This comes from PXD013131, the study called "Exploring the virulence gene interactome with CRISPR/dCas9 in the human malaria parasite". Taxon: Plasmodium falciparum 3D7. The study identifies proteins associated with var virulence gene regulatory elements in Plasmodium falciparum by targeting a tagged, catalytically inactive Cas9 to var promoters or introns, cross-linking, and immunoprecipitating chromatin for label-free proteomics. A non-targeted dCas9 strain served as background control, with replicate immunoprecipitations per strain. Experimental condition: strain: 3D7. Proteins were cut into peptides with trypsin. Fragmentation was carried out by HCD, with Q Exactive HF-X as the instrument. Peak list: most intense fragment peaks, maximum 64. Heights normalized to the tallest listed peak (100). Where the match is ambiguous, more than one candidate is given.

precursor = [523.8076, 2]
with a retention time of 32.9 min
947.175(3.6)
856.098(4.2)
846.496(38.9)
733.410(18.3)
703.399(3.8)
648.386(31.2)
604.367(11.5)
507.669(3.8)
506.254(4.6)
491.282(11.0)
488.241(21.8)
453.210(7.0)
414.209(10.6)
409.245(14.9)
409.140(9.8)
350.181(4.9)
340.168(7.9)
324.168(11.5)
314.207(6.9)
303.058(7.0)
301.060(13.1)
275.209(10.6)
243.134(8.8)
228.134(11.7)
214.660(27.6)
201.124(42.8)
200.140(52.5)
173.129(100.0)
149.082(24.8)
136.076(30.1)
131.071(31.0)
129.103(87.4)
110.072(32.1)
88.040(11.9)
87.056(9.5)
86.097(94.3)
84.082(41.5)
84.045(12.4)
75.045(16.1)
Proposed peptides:
- SILELSEKK | confident, 99%
Formula: C46H83N11O16 | Monoisotopic mass: 1045.6019 Da | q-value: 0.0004
Ions assigned: 84.045 imm(E-H2O), 84.082 imm(K-NH3), 86.097 imm(L/I), 129.103 y1-H2O, 173.129 a2, 201.124 b2, 275.209 y2, 314.207 b3, 491.282 y4, 604.367 y5, 733.410 y6, 846.496 y7